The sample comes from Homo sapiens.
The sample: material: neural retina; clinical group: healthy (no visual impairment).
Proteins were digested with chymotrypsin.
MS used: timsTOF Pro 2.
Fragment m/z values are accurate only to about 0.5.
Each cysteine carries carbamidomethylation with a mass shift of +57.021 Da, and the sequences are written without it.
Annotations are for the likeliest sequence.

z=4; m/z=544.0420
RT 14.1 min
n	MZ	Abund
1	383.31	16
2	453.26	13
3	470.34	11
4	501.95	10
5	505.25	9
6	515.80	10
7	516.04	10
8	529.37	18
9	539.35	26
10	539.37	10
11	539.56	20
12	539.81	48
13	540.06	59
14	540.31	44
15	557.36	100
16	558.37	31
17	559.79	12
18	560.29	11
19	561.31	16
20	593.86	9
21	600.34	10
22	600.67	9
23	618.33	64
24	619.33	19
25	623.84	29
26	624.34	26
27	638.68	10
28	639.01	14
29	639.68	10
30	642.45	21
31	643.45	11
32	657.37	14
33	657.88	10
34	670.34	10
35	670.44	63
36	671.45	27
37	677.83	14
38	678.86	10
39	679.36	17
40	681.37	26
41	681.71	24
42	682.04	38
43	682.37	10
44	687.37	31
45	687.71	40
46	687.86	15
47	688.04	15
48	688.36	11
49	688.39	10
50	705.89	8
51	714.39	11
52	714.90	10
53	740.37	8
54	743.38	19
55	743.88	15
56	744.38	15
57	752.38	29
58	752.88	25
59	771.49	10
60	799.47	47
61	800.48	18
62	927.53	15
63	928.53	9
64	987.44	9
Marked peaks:
- 561.31: y5
- 618.33: y6 +G
- 559.79: y10(2+)
- 623.84: y11(2+) +K
- 687.71: y12(2+) +Q
- 752.38: y13(2+) +E
- 383.31: b3 +RII
- 470.34: b4 +S
- 557.36: b5 +S
- 670.44: b6 +I
- 799.47: b7 +E
- 927.53: b8 +Q
- 657.37: b11(2+) +KEE
- 714.39: b12(2+) +N
- 539.35: b5-18
- 558.37: b5 iso1
- 619.33: y6 iso1
- 671.45: b6 iso1
- 800.48: b7 iso1
- 928.53: b8 iso1
Matches:
1) RIISSIEQKEENKGGEDKL, high, 99%
Elemental formula: C91H157N27O34
Matched intensity: 44%
Cleavages seen: 11 of 18
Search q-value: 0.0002
Source protein: 14-3-3 protein epsilon (YWHAE, P62258)
Protein's organism: Homo sapiens
Order taken from the database: R1-I3, G15-L19